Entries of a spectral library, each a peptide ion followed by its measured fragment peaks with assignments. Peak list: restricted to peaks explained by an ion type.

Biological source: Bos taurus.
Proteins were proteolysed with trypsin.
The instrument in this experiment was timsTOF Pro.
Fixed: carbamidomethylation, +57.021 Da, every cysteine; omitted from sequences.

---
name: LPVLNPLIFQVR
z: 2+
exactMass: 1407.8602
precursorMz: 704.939
Mz: [310.214, 395.301, 423.299, 424.255, 537.340, 549.317, 662.394, 696.430, 747.474, 872.532, 986.569, 1099.655, 1295.780, 1408.866]
height: [59, 13, 25, 25, 87, 14, 12, 18, 10, 180, 31, 28, 145, 999]
ion: ["b3", "a4", "b4", "int(PVLN)", "b5", "y4", "y5", "prec-NH3++", "b7", "y7", "y8", "y9", "y11", "prec"]
Posterior probability: 0.99